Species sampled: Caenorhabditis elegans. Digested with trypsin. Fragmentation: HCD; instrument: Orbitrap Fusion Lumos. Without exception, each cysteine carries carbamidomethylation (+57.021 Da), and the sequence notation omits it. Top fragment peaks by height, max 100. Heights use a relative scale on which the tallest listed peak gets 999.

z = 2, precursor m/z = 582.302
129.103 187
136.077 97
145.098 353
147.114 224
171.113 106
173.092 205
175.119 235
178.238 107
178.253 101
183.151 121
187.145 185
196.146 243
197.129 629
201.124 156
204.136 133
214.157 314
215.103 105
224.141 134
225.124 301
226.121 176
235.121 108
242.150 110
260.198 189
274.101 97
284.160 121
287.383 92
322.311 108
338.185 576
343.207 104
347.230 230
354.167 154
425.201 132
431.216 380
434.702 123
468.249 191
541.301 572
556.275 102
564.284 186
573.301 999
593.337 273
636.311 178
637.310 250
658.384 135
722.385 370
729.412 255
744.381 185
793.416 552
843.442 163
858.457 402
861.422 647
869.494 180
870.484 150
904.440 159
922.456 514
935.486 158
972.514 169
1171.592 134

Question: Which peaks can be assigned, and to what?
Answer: y1 +K (147.114), y2 +L (260.198), y3 +S (347.230), y5 +M(+15.99)V (593.337), y6 +E (722.385), y7 +A (793.416), y8 +E (922.456), b2 +QL (242.150), y1-H2O (129.103), y6-CH4SO (658.384), y7-CH4SO (729.412), y8-CH4SO (858.457), y8-H2O (904.440), b2-H2O (224.141), b2-NH3 (225.124), b3-NH3 (354.167), b4-NH3 (425.201), a2 (214.157), parent-H2O^2 (573.301)

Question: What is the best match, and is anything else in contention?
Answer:
1. QLEAEM(+15.99)VSLK | high